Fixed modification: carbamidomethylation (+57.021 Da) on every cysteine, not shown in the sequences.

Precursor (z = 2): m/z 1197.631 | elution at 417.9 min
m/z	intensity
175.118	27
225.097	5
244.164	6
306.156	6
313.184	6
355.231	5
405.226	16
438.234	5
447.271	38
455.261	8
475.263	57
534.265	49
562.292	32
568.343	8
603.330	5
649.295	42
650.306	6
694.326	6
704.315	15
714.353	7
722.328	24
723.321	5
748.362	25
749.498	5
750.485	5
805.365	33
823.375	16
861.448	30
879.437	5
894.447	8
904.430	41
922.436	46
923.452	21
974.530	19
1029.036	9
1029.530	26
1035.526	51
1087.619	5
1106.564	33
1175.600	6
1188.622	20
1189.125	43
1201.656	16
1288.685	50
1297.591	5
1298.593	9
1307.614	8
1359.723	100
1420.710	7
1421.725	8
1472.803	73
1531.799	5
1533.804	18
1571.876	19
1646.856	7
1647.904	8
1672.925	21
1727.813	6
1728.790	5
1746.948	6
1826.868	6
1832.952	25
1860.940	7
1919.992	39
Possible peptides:
  [Gln->pyro-Glu]-QLLHSCTVIASNLLLVDEVMR [firm]
PTMs: cyclisation to pyroglutamate on the N-terminus
Molecular formula: C104H176N28O32S2
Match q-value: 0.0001
Observed mass: 2393.247 Da
Order taken from the database: Q1-L3
Peak assignments:
m/z 175.118: y1
m/z 225.097: internal-HS
m/z 306.156: y2
m/z 405.226: y3
m/z 447.271: a4
m/z 475.263: b4
m/z 534.265: y4
m/z 562.292: b5
m/z 649.295: y5
m/z 694.326: a6
m/z 704.315: b6-H2O
m/z 722.328: b6
m/z 748.362: y6
m/z 805.365: b7-H2O
m/z 823.375: b7
m/z 861.448: y7
m/z 894.447: a8
m/z 904.430: b8-H2O
m/z 922.436: b8
m/z 974.530: y8
m/z 1029.036: y18 2+
m/z 1035.526: b9
m/z 1087.619: y9
m/z 1106.564: b10
m/z 1188.622: precursor-H2O 2+
m/z 1189.125: precursor-NH3 2+
m/z 1201.656: y10
m/z 1288.685: y11
m/z 1359.723: y12
m/z 1420.710: b13
m/z 1421.725: b13 isotope
m/z 1472.803: y13
m/z 1533.804: b14
m/z 1571.876: y14
m/z 1672.925: y15
m/z 1832.952: y16
m/z 1919.992: y17

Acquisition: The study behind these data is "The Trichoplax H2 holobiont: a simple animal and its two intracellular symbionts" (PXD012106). The sample was sourced from Trichoplax sp. H2. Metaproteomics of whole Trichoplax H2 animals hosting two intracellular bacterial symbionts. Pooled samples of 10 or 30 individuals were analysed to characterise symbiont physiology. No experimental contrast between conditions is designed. Sample conditions: material: whole animals. The proteins underwent trypsin digestion. The instrument in this experiment was Q Exactive; ions were fragmented by HCD.